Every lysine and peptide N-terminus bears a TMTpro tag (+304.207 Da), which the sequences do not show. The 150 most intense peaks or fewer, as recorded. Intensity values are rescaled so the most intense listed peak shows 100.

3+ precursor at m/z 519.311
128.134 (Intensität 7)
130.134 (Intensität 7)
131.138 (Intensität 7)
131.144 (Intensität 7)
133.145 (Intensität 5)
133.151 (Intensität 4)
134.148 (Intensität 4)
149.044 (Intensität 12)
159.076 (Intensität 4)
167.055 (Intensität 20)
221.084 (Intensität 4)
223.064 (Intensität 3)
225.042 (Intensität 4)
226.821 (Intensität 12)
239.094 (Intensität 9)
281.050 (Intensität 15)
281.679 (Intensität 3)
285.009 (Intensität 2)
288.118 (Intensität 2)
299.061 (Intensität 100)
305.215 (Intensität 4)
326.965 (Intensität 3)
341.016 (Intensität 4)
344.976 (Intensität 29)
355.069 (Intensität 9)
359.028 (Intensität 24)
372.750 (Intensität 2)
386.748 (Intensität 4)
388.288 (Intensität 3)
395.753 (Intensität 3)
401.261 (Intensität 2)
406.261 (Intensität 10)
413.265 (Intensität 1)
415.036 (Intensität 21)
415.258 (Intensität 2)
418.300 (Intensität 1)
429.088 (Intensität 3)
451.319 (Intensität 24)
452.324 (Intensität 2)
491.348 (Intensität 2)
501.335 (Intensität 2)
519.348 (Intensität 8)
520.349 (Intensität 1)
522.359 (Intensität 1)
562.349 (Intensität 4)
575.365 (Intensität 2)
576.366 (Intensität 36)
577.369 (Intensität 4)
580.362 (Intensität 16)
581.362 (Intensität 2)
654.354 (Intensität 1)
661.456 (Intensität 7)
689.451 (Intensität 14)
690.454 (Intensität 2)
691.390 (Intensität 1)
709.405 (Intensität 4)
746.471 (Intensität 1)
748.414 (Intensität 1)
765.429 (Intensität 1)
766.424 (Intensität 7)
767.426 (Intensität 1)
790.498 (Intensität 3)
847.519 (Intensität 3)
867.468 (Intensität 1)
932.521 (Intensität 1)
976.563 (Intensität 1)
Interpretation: TLGLTGEEK (99%)
Calculated mass: 1554.9114 Da
Explained intensity: 38%
Bond coverage: 7 of 8
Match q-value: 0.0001
Neutral mass: 1554.911 Da
Order taken from the database: L2-G3
Fragment assignments: [(128.13, "reporter"), (130.13, "reporter"), (131.14, "reporter"), (131.14, "reporter"), (133.15, "reporter"), (133.15, "reporter"), (134.15, "reporter"), (281.68, "y2-H2O++"), (288.12, "int(TGE)"), (305.22, "whole tag"), (406.26, "b1"), (451.32, "y1"), (452.32, "y1 13C"), (491.35, "a2"), (501.34, "b2-H2O"), (562.35, "y2-H2O"), (576.37, "b3"), (577.37, "b3 13C"), (580.36, "y2"), (581.36, "y2 13C"), (661.46, "a4"), (689.45, "b4"), (690.45, "b4 13C"), (691.39, "y3-H2O"), (709.41, "y3"), (748.41, "y4-H2O"), (766.42, "y4"), (767.43, "y4 13C"), (790.50, "b5"), (847.52, "b6"), (867.47, "y5"), (976.56, "b7")]

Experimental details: Enzyme used for proteolysis: trypsin. For these measurements the instrument was Orbitrap Fusion Lumos.